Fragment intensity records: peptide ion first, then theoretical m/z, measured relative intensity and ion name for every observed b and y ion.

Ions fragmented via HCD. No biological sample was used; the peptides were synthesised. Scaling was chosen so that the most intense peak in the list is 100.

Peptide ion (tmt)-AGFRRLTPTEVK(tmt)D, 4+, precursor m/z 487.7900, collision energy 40
120.081 5 Imm-F
134.045 8 y(1)
273.171 7 b(5)+++
301.207 4 b(1)
310.866 2 b(6)+++
331.203 3 b(4)++
344.549 5 b(7)+++
358.229 7 b(2)
376.900 2 b(8)+++
409.253 5 b(5)++
410.582 8 b(9)+++
429.921 8 y(9)+++
453.596 37 b(10)+++
465.795 2 b(6)++
486.619 7 b(11)+++
491.303 100 y(2)
505.297 2 b(3)
516.319 2 b(7)++
564.846 2 b(8)++
590.371 33 y(3)
615.369 6 b(9)++
644.377 6 y(9)++
679.891 25 b(10)++
719.414 14 y(4)
729.425 8 b(11)++
820.461 6 y(5)
917.514 5 y(6)

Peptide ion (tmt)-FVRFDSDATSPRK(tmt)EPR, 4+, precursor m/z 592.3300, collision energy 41
175.119 30 y(1)
272.172 100 y(2)
316.708 17 b(3)++
377.239 19 b(1)
390.242 1 b(4)++
401.214 1 y(3)
424.252 6 y(9)+++
447.755 56 b(5)++
476.307 17 b(2)
491.271 3 b(6)++
491.605 2 y(11)+++
506.317 2 y(6)++
536.949 1 b(12)+++
548.785 38 b(7)++
584.303 8 b(8)++
600.357 3 y(8)++
634.827 5 b(9)++
635.875 23 y(9)++
678.343 5 b(10)++
693.389 13 y(10)++
699.049 6 b(14)+++
731.400 13 b(15)+++
736.905 14 y(11)++
758.472 3 y(4)
794.418 3 y(12)++
867.952 2 y(13)++
894.503 2 b(5)
1096.562 5 b(7)

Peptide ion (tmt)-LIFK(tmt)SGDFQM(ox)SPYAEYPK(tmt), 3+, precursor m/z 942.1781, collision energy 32
343.254 14 b(1)
376.276 12 y(1)
456.338 12 b(2)
473.328 100 y(2)
480.836 5 b(4)++
524.352 5 b(5)++
548.797 7 y(7)++
552.863 2 b(6)++
603.407 5 b(3)
610.376 76 b(7)++
636.392 33 y(3)
683.910 10 b(8)++
747.940 43 b(9)++
765.434 19 y(4)
821.457 19 b(10)++
836.472 19 y(5)
864.973 26 b(11)++
960.665 2 b(4)
995.031 7 b(13)++
999.535 7 y(6)
1030.550 7 b(14)++
1095.071 10 b(15)++
1096.588 29 y(7)
1176.603 5 b(16)++
1183.620 7 y(8)
1219.745 5 b(7)